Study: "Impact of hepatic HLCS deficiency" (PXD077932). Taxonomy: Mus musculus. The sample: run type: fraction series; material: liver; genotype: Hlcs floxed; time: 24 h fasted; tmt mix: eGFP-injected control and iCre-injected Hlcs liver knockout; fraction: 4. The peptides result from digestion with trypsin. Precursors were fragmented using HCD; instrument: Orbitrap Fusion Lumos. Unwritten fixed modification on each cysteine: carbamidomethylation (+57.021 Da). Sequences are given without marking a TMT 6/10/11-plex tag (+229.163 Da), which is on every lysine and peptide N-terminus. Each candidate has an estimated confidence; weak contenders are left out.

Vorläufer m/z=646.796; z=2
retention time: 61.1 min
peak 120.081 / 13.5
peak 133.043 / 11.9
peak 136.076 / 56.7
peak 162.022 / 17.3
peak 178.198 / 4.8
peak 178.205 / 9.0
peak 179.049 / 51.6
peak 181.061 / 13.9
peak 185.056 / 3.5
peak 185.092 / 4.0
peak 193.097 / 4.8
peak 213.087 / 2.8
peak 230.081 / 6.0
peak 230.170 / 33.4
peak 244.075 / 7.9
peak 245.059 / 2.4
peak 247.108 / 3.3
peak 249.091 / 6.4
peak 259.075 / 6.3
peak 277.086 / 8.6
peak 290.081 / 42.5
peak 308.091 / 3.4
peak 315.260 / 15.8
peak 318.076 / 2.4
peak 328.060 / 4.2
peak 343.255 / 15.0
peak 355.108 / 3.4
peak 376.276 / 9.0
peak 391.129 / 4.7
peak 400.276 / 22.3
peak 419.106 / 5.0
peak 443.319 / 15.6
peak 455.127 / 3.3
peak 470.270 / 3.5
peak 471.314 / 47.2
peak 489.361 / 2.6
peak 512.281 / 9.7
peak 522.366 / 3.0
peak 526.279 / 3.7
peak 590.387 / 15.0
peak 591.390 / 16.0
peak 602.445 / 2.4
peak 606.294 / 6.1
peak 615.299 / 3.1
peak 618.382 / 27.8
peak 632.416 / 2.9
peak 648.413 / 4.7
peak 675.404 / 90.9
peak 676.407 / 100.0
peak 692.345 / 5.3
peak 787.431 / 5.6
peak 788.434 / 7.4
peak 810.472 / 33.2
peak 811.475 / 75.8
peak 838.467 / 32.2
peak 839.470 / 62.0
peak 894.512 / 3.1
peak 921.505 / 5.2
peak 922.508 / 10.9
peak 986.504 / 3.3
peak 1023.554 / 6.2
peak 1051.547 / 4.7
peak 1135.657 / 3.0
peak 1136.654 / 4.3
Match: IGAFGYM[Oxidation]EC
Match confidence: confident
Modified residues: oxidation on M7; Theoretical neutral mass: 1291.5780 Da; Intensity explained: 55%; Bond coverage: 8 of 8; Source protein: Transforming protein RhoA (Rhoa, Q9QUI0); Protein positions: 151-159; Species: Mus musculus; Observed mass: 1291.577 Da; Peptide ends: one end was not made by the enzyme
Annotation: Imm-F = 120.081, Imm-C(cam) = 133.043, Imm-Y = 136.076, y1 = 179.049, intact tag = 230.170, internal M[Oxidation]E-CO = 249.091, internal M[Oxidation]E-H2O = 259.075, internal M[Oxidation]E = 277.086, y2-H2O = 290.081, y2 = 308.091, a1 = 315.260, b1 = 343.255, y3-CH4SO = 391.129, b2 = 400.276, a3 = 443.319, y3 = 455.127, b3 = 471.314, a4 = 590.387, b4 = 618.382, b5 = 675.404, a6 = 810.472, b6 = 838.467, b7-CH4SO = 921.505